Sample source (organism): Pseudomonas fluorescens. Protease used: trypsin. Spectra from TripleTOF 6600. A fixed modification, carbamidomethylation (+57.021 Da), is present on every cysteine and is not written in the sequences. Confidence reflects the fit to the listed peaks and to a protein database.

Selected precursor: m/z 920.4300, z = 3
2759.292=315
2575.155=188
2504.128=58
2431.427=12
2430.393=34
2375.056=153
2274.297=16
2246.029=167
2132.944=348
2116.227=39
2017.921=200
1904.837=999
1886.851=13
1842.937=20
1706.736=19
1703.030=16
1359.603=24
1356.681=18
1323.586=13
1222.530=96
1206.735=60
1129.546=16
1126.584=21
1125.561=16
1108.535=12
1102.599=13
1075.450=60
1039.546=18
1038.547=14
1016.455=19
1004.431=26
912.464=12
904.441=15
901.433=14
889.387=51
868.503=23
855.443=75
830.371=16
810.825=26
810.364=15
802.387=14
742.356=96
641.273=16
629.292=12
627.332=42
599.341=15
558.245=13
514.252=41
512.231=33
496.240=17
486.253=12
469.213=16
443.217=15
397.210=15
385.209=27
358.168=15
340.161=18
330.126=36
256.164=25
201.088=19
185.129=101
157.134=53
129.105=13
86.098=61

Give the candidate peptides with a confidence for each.
1) LAAEELDLPTSPYHFADTFEDYSK, 0.99

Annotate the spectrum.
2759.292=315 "precursor"
2575.155=188 "y22"
2504.128=58 "y21"
2431.427=12 "unknown"
2430.393=34 "unknown"
2375.056=153 "y20"
2274.297=16 "unknown"
2246.029=167 "y19"
2132.944=348 "y18"
2116.227=39 "unknown"
2017.921=200 "y17"
1904.837=999 "y16"
1886.851=13 "y16-H2O"
1842.937=20 "unknown"
1706.736=19 "y14"
1703.030=16 "unknown"
1359.603=24 "y11"
1356.681=18 "unknown"
1323.586=13 "y23++"
1222.530=96 "y10"
1206.735=60 "unknown"
1129.546=16 "unknown"
1126.584=21 "unknown"
1125.561=16 "unknown"
1108.535=12 "unknown"
1102.599=13 "unknown"
1075.450=60 "y9"
1039.546=18 "unknown"
1038.547=14 "unknown"
1016.455=19 "unknown"
1004.431=26 "y8"
912.464=12 "unknown"
904.441=15 "unknown"
901.433=14 "unknown"
889.387=51 "y7"
868.503=23 "unknown"
855.443=75 "b8"
830.371=16 "unknown"
810.825=26 "unknown"
810.364=15 "y13++"
802.387=14 "unknown"
742.356=96 "b7"
641.273=16 "y5"
629.292=12 "unknown"
627.332=42 "b6"
599.341=15 "a6"
558.245=13 "unknown"
514.252=41 "b5"
512.231=33 "y4"
496.240=17 "b5-H2O"
486.253=12 "a5"
469.213=16 "unknown"
443.217=15 "internal-AEEL"
397.210=15 "y3"
385.209=27 "b4"
358.168=15 "unknown"
340.161=18 "unknown"
330.126=36 "unknown"
256.164=25 "b3"
201.088=19 "internal-AE"
185.129=101 "b2"
157.134=53 "a2"
129.105=13 "unknown"
86.098=61 "Imm-L/I"